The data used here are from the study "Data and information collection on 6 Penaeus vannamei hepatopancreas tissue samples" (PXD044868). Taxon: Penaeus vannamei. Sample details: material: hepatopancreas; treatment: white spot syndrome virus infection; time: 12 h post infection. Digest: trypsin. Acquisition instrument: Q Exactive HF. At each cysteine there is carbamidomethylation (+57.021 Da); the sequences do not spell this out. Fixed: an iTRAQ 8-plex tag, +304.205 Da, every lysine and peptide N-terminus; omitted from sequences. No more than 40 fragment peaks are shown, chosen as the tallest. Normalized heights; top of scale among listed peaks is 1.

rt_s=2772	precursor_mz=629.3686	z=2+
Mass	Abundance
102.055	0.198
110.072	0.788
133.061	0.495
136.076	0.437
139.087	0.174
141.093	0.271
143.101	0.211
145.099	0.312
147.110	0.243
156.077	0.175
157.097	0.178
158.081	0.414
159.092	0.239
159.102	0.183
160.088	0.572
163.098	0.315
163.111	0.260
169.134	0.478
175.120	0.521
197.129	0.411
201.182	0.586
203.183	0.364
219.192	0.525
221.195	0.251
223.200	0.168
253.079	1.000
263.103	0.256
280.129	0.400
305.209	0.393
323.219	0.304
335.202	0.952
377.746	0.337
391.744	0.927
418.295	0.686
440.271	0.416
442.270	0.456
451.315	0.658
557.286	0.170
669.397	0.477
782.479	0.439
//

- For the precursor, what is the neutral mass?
  The expression (m/z − 1.00728) × 2 evaluates to 1256.723 Da.

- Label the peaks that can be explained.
  - immonium H, 110.072
- y1, 133.061
- y2-NH3, 263.103
- y2, 280.129
- b4(2+), 391.744
- b5(2+), 440.271
- b1, 442.270
- b3, 669.397
- b4, 782.479

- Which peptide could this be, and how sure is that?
  HLNLPVFN
Confidence in the match: confident, 99%

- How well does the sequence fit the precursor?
  That is an error of +3.4 ppm, since the calculated m/z is 629.3665.

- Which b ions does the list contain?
  b1, b3, b4 and b5.

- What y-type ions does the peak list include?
  y1 and y2.